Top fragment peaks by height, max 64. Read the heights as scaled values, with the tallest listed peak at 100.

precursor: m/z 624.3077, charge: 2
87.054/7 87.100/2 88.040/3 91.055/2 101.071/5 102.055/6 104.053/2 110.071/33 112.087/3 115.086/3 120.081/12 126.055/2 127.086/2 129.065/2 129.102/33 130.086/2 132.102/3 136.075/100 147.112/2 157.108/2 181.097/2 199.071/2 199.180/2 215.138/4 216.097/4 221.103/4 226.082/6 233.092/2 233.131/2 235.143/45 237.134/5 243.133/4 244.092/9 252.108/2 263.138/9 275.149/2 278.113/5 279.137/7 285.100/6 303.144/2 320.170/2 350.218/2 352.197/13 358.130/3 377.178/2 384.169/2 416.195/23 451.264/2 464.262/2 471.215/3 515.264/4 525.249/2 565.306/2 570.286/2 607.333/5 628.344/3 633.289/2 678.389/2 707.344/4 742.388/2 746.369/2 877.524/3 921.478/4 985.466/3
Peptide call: VYNENLVHM(ox)I (0.99)
PTMs: oxidation on M9
Molecular formula: C55H86N14O17S
Monoisotopic mass: 1246.6016 Da
Intensity explained: 72%
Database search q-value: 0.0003
Protein match: Pre-mRNA-splicing factor SPF27 (BCAS2, O75934)
Stretches of unproven order: V1-Y2
Ions assigned: 132.10: y1, 279.14: y2, 416.20: y3, 515.26: y4, 628.34: y5, 742.39: y6, 985.47: y8, 263.14: b2, 377.18: b3, 215.14: y2-CH4SO, 352.20: y3-CH4SO, 451.26: y4-CH4SO, 678.39: y6-CH4SO, 921.48: y8-CH4SO, 235.14: a2, 216.10: int(NE-CO), 226.08: int(NE-H2O), 237.13: int(VH), 244.09: int(NE), 278.11: int(YN), 285.10: int(HM(ox)), 350.22: int(LVH), 384.17: int(VHM(ox)), 464.26: int(NLVH), 471.22: int(NENL), 87.05: immonium N, 102.06: immonium E, 104.05: immonium M, 110.07: immonium H, 136.08: immonium Y

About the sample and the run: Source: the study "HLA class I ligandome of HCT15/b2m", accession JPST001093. In terms of species, the sample is from Homo sapiens. No enzymatic digestion preceded the measurement of these peptides. Tandem mass spectra were obtained on Q Exactive.